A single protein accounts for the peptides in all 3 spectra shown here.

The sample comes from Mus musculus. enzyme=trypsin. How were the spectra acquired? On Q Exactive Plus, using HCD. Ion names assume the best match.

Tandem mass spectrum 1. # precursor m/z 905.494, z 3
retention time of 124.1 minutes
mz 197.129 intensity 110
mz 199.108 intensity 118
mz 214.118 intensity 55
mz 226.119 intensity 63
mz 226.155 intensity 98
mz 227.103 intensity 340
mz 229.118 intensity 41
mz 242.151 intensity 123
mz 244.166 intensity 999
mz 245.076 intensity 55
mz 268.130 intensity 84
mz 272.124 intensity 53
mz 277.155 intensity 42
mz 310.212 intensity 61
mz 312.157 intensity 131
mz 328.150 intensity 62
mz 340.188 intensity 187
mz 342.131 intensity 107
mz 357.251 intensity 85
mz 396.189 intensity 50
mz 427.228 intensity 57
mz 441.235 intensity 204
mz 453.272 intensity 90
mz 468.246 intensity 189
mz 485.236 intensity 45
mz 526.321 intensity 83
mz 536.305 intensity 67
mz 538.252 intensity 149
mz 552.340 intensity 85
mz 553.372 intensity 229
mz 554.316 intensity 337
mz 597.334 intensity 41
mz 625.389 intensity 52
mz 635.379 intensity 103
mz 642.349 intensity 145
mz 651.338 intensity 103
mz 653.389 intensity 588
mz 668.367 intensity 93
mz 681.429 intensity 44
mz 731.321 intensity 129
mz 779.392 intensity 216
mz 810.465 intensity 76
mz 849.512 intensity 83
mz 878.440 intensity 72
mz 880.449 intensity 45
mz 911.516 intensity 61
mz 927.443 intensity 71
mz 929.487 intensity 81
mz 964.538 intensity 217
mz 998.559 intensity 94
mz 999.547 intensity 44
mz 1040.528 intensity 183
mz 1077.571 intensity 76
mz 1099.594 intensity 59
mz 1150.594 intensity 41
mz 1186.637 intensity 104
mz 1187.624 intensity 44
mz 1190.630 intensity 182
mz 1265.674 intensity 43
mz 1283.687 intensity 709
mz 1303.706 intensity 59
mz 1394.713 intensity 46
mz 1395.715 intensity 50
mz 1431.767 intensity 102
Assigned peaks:
244.166,y2
357.251,y3
553.372,y5
681.429,y6
810.465,y7
911.516,y8
998.559,y9
1099.594,y10
1186.637,y11
1283.687,y12
642.349,y12++
199.108,b2
328.150,b3
441.235,b4
554.316,b5
653.389,b6
849.512,b8
964.538,b9
1190.630,b11
1303.706,b12
1431.767,b13
226.155,y2-H2O
1265.674,y12-H2O
1394.713,y13-NH3
536.305,b5-H2O
635.379,b6-H2O
526.321,a5
625.389,a6
197.129,int VP
226.119,int QP
227.103,int PE
242.151,int LQ
310.212,int IVP
312.157,int PVD
340.188,int PEL
342.131,int DPE
453.272,int PELI
468.246,int PELQ
538.252,int PVDPE
552.340,int PELIV
651.338,int PVDPEL
1395.715,y13-NH3 isotope
Candidates: {"TPELIVPVDPELQPSTSTEQPVIPK": 0.99}

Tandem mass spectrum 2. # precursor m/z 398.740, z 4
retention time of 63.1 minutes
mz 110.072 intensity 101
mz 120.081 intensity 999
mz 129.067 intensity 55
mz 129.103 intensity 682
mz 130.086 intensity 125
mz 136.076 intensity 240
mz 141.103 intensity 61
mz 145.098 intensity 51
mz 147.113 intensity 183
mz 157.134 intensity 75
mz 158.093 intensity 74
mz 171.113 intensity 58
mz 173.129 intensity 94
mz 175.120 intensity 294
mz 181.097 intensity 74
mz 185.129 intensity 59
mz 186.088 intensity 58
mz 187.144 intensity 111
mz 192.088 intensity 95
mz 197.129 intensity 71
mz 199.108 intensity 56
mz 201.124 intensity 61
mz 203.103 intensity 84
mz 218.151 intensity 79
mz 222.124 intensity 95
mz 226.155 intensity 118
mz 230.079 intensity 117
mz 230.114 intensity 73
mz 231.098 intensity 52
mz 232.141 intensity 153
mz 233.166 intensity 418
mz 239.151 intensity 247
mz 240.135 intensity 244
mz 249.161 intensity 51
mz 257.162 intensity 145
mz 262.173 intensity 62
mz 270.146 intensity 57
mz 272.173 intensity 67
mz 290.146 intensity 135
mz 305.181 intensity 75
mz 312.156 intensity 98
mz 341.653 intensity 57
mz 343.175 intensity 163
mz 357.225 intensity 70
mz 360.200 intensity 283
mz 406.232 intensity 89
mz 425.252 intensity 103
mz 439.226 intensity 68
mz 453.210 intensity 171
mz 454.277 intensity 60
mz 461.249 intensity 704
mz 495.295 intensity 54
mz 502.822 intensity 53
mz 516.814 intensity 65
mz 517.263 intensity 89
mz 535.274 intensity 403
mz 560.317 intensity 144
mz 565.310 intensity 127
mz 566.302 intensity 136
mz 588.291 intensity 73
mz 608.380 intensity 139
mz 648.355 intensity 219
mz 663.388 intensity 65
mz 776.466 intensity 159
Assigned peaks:
175.120,y1
232.141,y2
360.200,y3
461.249,y4
560.317,y5
257.162,b2
425.252,b4
516.814,b10++
158.093,y1-NH3
343.175,y3-NH3
222.124,y4-H2O++
239.151,b2-H2O
240.135,b2-NH3
270.146,int PTA
495.295,int PKPTA
608.380,int PKPTAL
Candidates: {"KQPAPKPTALVTQGR": 0.99}

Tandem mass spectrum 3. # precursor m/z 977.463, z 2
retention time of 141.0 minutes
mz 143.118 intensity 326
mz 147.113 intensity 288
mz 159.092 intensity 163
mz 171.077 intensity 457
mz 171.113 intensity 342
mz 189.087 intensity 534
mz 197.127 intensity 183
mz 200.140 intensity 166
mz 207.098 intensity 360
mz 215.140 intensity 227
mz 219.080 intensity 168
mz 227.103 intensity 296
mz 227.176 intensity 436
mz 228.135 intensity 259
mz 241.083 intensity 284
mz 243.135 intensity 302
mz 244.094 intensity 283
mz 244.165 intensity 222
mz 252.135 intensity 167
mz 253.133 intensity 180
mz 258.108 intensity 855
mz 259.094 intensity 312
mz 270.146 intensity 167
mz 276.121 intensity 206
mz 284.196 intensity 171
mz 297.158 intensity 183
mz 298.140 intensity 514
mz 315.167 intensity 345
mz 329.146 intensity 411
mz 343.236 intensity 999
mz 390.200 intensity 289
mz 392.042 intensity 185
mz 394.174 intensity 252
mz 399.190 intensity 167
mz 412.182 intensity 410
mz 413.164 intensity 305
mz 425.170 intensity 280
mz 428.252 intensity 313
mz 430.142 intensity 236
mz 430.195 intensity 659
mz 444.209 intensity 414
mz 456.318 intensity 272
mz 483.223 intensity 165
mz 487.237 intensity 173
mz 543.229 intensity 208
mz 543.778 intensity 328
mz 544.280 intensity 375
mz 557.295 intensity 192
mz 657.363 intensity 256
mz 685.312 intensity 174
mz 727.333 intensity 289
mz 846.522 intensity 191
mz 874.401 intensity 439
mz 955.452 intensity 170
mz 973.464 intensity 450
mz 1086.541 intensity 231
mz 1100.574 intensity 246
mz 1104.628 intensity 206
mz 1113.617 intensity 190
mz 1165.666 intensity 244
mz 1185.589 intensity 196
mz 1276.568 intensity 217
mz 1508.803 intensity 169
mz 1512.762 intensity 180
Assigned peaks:
207.098,y2
425.170,y4
258.108,b2
329.146,b3
430.195,b4
727.333,b7
874.401,b8
973.464,b9
1086.541,b10
189.087,y2-H2O
276.121,y3-H2O
241.083,b2-NH3
412.182,b4-H2O
413.164,b4-NH3
955.452,b9-H2O
252.135,int ATP-H2O
270.146,int ATP
297.158,int LSN-H2O
298.140,int PEA
315.167,int LSN
399.190,int EATP
428.252,int LSNL
444.209,int SNLE
544.280,int PEAFV
657.363,int PEAFVL
Candidates: {"QEATPEAFVLSNLEMSST": 0.99}

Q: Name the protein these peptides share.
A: Mediator of DNA damage checkpoint protein 1 (Mdc1, Q5PSV9).